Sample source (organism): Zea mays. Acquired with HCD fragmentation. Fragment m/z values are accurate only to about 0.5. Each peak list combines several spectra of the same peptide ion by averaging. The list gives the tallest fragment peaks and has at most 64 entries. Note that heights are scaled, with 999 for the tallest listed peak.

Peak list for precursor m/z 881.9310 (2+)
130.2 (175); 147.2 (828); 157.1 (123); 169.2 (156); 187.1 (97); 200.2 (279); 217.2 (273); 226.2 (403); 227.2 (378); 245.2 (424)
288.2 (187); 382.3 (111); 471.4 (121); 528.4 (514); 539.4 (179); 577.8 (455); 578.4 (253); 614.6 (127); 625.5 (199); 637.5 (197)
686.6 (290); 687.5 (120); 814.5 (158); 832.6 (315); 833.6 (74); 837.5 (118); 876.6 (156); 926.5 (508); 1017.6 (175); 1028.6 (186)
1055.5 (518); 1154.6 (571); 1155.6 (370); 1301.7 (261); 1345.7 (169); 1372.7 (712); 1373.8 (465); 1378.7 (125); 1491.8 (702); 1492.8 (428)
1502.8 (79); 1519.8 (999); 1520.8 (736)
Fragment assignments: y1-17 = 130.2, y1 = 147.2, y2-18 or b2-17 = 226.2, b3-17 = 382.3, b8(2+) = 528.4, b9(2+) = 577.8, b5 or y10-18(2+) = 625.5, y7 = 837.5, b7 = 926.5, b8 = 1055.5, b9 = 1154.6, b9 iso1 = 1155.6, b10 = 1301.7, b11 = 1372.7, b11 iso1 = 1373.8, b12 = 1519.8, y12 = 1520.8
Best hit: NQRPEWDEVFAFPK (prob. 0.99)
PTMs: none; Chemical formula: C82H115N21O23; Explained intensity: 58%